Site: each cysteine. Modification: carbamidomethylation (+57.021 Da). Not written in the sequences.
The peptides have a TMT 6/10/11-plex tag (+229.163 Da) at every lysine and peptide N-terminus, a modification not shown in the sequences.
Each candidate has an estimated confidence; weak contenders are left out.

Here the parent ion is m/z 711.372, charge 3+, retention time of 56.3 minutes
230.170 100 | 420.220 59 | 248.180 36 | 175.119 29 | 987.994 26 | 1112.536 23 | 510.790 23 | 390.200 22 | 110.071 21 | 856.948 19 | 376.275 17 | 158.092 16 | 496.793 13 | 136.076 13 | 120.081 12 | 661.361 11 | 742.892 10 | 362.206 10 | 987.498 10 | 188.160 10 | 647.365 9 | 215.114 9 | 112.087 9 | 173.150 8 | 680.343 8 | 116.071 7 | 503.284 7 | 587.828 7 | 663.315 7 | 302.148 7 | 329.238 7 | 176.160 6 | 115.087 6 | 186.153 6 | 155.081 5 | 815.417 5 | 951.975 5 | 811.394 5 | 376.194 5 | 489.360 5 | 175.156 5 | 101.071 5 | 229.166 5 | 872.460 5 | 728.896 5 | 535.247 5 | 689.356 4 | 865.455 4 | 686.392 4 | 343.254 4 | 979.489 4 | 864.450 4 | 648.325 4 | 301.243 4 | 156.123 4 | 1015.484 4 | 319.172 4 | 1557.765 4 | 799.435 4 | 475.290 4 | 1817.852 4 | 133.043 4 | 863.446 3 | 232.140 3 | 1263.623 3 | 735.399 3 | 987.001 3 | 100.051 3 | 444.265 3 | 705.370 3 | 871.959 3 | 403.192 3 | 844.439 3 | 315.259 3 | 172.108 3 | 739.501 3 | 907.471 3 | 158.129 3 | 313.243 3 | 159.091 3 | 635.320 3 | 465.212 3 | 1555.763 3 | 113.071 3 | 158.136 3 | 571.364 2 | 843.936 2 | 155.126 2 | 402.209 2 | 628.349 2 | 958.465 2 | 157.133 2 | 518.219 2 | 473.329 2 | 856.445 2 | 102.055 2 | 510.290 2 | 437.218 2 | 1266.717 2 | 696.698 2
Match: CICKPGFYLDTSGR (secure, 99%)
Mods: only the fixed ones; Bond coverage: 13 of 13; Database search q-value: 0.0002; Protein match: Fibrillin-1 (FBN1, A0A669B268); Precursor neutral mass: 2131.094 Da
Ion assignments: {"112.087": "imm. R-NH3", "120.081": "imm. F", "133.043": "imm. C(cam)", "136.076": "imm. Y", "155.081": "internal-PG", "158.092": "y1-NH3", "175.119": "y1", "215.114": "y2-NH3", "230.170": "whole tag", "232.140": "y2", "302.148": "y3-NH3", "319.172": "y3", "362.206": "a1", "390.200": "b1", "402.209": "y4-H2O", "403.192": "y4-NH3", "420.220": "y4", "465.212": "internal-PGFY", "475.290": "a2", "503.284": "b2", "510.790": "b4++", "518.219": "y5-NH3", "535.247": "y5", "587.828": "b6++", "635.320": "a3", "648.325": "y6", "661.361": "b7++", "663.315": "b3", "705.370": "precursor-H2O+++", "735.399": "y11++", "742.892": "b8++", "799.435": "b9++", "811.394": "y7", "815.417": "y12++", "856.948": "b10++", "863.446": "y13-NH3++", "871.959": "y13++", "872.460": "y13++ isotope", "907.471": "b11++", "958.465": "y8", "1015.484": "y9", "1112.536": "y10"}

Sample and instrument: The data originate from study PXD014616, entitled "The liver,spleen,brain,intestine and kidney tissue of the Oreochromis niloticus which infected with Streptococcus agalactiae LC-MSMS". Species of origin: Oreochromis niloticus niloticus. Recorded for this sample: fraction: 10. The protease here was trypsin. Acquisition: HCD on Q Exactive.